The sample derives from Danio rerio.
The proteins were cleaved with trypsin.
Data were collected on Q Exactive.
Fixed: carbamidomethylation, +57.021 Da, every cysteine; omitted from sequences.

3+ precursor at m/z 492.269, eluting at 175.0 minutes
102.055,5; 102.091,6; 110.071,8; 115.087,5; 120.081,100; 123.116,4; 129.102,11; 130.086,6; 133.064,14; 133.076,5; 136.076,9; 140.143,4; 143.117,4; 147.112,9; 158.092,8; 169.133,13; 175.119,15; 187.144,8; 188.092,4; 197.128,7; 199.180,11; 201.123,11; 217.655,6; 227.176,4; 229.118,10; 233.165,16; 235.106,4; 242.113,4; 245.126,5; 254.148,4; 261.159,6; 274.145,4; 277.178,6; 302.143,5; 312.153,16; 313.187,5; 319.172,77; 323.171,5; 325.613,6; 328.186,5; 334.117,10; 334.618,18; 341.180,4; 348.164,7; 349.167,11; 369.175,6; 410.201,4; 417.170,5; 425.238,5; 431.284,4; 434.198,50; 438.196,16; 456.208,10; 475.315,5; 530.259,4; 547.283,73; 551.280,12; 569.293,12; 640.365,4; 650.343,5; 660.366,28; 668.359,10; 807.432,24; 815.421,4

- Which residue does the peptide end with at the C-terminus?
  R, arginine.

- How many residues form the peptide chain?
  14 residues long.

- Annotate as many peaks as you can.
  120.081 → F immonium
158.092 → y1-NH3+
169.133 → PV-CO internal
175.119 → y1+
197.128 → PV internal
199.180 → II-CO internal
201.123 → DL-CO internal
227.176 → II internal
229.118 → DL internal
233.165 → FI-CO internal
242.113 → b3+
245.126 → y2-NH3+
254.148 → GPV internal
261.159 → FI internal
274.145 → y5++
302.143 → y3-NH3+
312.153 → PVD internal
313.187 → a4+
319.172 → y3+
323.171 → b4-H2O+
328.186 → VDL internal
341.180 → b4+
369.175 → GPVD internal
417.170 → y4-NH3+
425.238 → PVDL internal
434.198 → y4+
438.196 → b5-H2O+
456.208 → b5+
530.259 → y5-NH3+
547.283 → y5+
551.280 → b6-H2O+
569.293 → b6+
640.365 → a7+
650.343 → b7-H2O+
660.366 → y6+
668.359 → b7+
807.432 → y7+
815.421 → b8+

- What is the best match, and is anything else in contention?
    SGPVDLVFIIDGSR, probability 99%

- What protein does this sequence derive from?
  Matrilin-4 isoform X1 (matn4, A0AC58JRA4), residues 31 to 44.

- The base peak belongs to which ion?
  m/z 120.081 is assigned as F immonium, that is, the immonium ion of phenylalanine.